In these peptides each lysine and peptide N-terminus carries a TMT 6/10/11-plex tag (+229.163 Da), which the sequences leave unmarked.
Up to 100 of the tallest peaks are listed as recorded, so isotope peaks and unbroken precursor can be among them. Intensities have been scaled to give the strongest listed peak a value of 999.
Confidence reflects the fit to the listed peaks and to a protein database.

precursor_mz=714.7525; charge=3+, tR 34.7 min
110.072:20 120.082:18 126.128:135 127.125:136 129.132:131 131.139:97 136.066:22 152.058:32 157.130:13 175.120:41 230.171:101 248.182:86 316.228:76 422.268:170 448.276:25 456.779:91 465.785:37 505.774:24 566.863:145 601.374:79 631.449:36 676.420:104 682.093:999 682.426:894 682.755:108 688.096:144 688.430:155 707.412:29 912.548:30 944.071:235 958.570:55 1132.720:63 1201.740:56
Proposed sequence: FALKVDS[+79.9663]PDVKR (high, 90%)
Calculated mass: 2141.2218 Da | Matched intensity: 79% | Bond coverage: 5 of 11 | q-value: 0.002 | From protein: Hepatoma-derived growth factor-related protein 2 (HDGFL2, Q7Z4V5) | Residues: 484-495 | Species: Homo sapiens | Observed mass: 2141.236 Da | Order taken from the database: F1-A2, L3-D6, P8-D9, V10-K11
Matched peaks: 682.093 -> parent-H3PO4+++; 682.426 -> parent-H3PO4+++ M+1; 422.268 -> y5++; 566.863 -> b6++; 127.125 -> tag reporter; 126.128 -> tag reporter; 129.132 -> tag reporter; 682.755 -> parent-H3PO4+++ M+2; 230.171 -> intact tag; 131.139 -> tag reporter; 456.779 -> y6-H3PO4++; 601.374 -> b7-H3PO4++; 316.228 -> y3++; 1132.720 -> b6; 1201.740 -> b7-H3PO4; 175.120 -> y1; 631.449 -> y3; 912.548 -> y6-H3PO4; 707.412 -> b9-H3PO4++; 448.276 -> b2; 120.082 -> immonium F

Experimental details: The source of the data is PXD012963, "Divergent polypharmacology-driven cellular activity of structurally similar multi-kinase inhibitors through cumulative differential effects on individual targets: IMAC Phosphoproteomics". Source organism: Homo sapiens. The sample: strain: NCI-H1155; material: cells; health: lung cancer cell line; dose: 1 µM; time: 3 h; extract: IMAC phosphopeptide enrichment; tmt channels: DMSO vehicle, foretinib, cabozantinib (duplicates each). The enzyme used for digestion was trypsin. The experiment used Q Exactive as its mass spectrometer.